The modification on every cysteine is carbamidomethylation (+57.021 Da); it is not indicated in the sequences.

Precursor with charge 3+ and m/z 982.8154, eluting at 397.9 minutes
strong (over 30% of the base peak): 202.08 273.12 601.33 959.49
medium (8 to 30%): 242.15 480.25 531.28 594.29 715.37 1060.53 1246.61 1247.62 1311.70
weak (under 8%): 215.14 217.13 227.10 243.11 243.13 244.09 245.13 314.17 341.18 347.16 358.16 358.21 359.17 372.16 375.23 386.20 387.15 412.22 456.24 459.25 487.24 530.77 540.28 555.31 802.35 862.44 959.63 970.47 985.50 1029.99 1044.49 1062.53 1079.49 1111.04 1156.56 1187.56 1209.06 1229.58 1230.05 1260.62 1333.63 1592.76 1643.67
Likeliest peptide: SNAITADELQQALSNGSWTPFNPETVR, probability 99%
PTMs: none | Molecular formula: C127H196N36O45 | Calculated monoisotopic mass: 2945.4155 Da | Matched intensity: 73% | Cleavages seen: 13 of 26 | Precursor neutral mass: 2945.424 Da
Fragment matches:
375.23 y3
601.33 y5
715.37 y6
862.44 y7
959.49 y8
480.25 y8++
1060.53 y9
530.77 y9++
1246.61 y10
1333.63 y11
202.08 b2
273.12 b3
386.20 b4
487.24 b5
802.35 b8
358.21 y3-NH3
1229.58 y10-NH3
540.28 b6-H2O
245.13 a3
459.25 a5
215.14 internal-IT
227.10 internal-PE
242.15 internal-LQ
243.13 internal-EL
358.16 internal-DEL
359.17 internal-PFN
1247.62 y10 isotope

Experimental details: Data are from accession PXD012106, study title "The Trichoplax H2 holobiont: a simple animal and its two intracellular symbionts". Sampled organism(s): Trichoplax sp. H2. Recorded for this sample: material: whole animals. Cleaved with trypsin. Peptides were fragmented with HCD and the spectra were recorded on Q Exactive.